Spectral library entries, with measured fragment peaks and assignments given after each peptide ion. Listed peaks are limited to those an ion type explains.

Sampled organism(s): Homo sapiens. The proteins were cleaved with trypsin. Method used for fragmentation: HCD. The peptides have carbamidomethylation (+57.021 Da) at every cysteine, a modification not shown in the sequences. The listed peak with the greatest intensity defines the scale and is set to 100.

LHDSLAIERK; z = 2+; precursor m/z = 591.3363
1. 84.045 <3.0> immonium E-H2O
2. 84.081 <9.6> immonium K-NH3
3. 86.097 <14.1> immonium L/I
4. 102.056 <4.3> immonium E
5. 110.072 <21.5> immonium H
6. 129.102 <14.0> y1-H2O
7. 130.086 <4.2> y1-NH3
8. 147.113 <11.2> y1
9. 173.128 <3.5> int SL-CO
10. 201.123 <1.9> int SL
11. 223.155 <23.5> a2
12. 251.150 <100.0> b2
13. 253.093 <11.3> int HD
14. 303.214 <8.5> y2
15. 348.166 <2.1> b3-H2O
16. 366.176 <24.2> b3
17. 432.259 <4.3> y3
18. 453.208 <7.1> b4
19. 518.287 <2.0> b9 2+
20. 525.787 <7.8> y9-H2O 2+
21. 534.793 <81.1> y9 2+
22. 538.298 <3.7> a5
23. 545.342 <6.1> y4
24. 548.282 <4.9> b5-H2O
25. 566.296 <5.0> b5
26. 582.336 <9.7> precursor-H2O 2+
27. 616.377 <18.6> y5
28. 637.331 <4.9> b6
29. 729.464 <9.6> y6
30. 816.492 <31.2> y7
31. 913.507 <5.3> y8-H2O
32. 914.490 <4.5> y8-NH3
33. 931.519 <94.8> y8
How sure: confident, 99%

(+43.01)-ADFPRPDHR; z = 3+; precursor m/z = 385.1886
1. 87.056 <21.0> a1
2. 110.072 <7.2> immonium H
3. 112.087 <3.1> immonium R-NH3
4. 115.050 <31.1> b1
5. 120.081 <44.5> immonium F
6. 158.092 <1.1> y1-NH3
7. 175.119 <23.5> y1
8. 230.077 <3.8> b2
9. 254.160 <4.7> int PR
10. 294.167 <6.8> y2-H2O
11. 308.831 <1.1> y7 3+
12. 309.166 <1.2> y7 3+ isotope
13. 312.178 <100.0> y2
14. 340.683 <1.5> y5 2+
15. 380.205 <3.1> y6-H2O 2+
16. 380.699 <4.2> y6-NH3 2+
17. 389.209 <30.0> y6 2+
18. 453.739 <2.9> y7-H2O 2+
19. 454.231 <1.5> y7-NH3 2+
20. 462.743 <26.8> y7 2+
21. 466.241 <24.3> int PRPD
22. 511.252 <4.4> y8-H2O 2+
23. 520.257 <18.2> y8 2+
24. 524.256 <4.2> y4
25. 710.321 <1.2> b6-NH3
How sure: confident, 99%

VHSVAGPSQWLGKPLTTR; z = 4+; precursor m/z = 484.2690
1. 110.071 <5.4> immonium H
2. 159.091 <26.7> immonium W
3. 175.119 <5.7> y1
4. 186.124 <23.9> int GK
5. 197.128 <18.4> int LT-H2O
6. 215.139 <9.5> int LT
7. 237.134 <22.5> b2
8. 294.179 <22.8> y5 2+
9. 324.167 <7.7> b3
10. 359.189 <8.4> b8-H2O 2+
11. 368.193 <6.9> b8 2+
12. 377.214 <23.2> y3
13. 386.736 <6.8> y7 2+
14. 443.281 <22.5> y8 2+
15. 461.931 <8.8> y12 3+
16. 490.300 <6.4> y4
17. 494.272 <9.1> b5
18. 533.286 <8.6> b6-H2O
19. 536.316 <44.2> y9 2+
20. 551.294 <59.6> b6
21. 587.350 <100.0> y5
22. 591.348 <5.9> y10-H2O 2+
23. 591.838 <19.2> y10-NH3 2+
24. 643.864 <19.0> y11 2+
25. 772.470 <47.6> y7
26. 885.562 <8.2> y8
How sure: confident, 99%

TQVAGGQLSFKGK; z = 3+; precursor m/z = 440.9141
1. 101.072 <24.0> immonium Q
2. 120.081 <34.6> immonium F
3. 129.103 <100.0> y1-H2O
4. 130.087 <11.1> y1-NH3
5. 147.113 <13.6> y1
6. 186.088 <12.9> int AGG
7. 186.125 <4.3> y2-H2O
8. 204.134 <18.8> y2
9. 212.103 <7.3> b2-H2O
10. 228.135 <3.2> int VAG
11. 230.114 <50.8> b2
12. 243.109 <10.8> int GGQ
13. 283.668 <3.1> y5 2+
14. 311.172 <3.5> b3-H2O
15. 314.218 <3.1> y3-H2O
16. 329.182 <11.2> b3
17. 332.230 <15.2> y3
18. 461.263 <9.1> y9 2+
19. 479.296 <7.9> y4
20. 496.249 <3.5> b6-H2O
21. 496.779 <19.7> y10 2+
22. 546.309 <3.5> y11 2+
23. 566.330 <33.3> y5
24. 679.416 <23.8> y6
25. 790.443 <3.3> y7-NH3
26. 864.490 <4.1> y8
27. 904.487 <4.2> y9-NH3
28. 921.516 <20.1> y9
29. 992.551 <6.4> y10
How sure: confident, 99%